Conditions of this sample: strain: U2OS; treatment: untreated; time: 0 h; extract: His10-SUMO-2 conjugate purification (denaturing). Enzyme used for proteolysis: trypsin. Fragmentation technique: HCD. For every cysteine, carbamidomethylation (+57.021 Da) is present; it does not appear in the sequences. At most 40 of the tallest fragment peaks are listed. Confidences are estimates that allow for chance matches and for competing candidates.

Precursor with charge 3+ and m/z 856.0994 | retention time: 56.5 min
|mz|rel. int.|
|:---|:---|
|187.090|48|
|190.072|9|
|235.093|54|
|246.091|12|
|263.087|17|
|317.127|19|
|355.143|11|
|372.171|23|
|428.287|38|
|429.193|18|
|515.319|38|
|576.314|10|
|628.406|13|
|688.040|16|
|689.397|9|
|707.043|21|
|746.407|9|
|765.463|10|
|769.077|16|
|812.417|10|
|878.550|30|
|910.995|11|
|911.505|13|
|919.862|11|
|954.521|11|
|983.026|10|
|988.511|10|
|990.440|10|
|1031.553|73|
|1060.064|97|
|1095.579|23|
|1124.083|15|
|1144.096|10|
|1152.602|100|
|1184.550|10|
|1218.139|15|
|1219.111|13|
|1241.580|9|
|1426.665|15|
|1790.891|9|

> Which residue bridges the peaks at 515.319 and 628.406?
With a residue mass of 113.084, leucine or isoleucine (L/I) matches the gap of 113.087.

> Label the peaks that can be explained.
a2+ (235.093), int MGG (246.091), b2+ (263.087), int MGGA (317.127), y4+ (428.287), y5+ (515.319), y6+ (628.406), y14++ (746.407), y7+ (765.463), y25+++ (812.417), y8+ (878.550), y17++ (910.995), y17++ isotope (911.505), y18++ (954.521), y19++ (983.026), y20++ (1031.553), y21++ (1060.064), y22++ (1095.579), y23++ (1124.083), y24-NH3++ (1144.096), y24++ (1152.602), y25++ (1218.139)

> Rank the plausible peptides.
- MMGGAGPGSSLEARSPSDLHISPLAK [very high]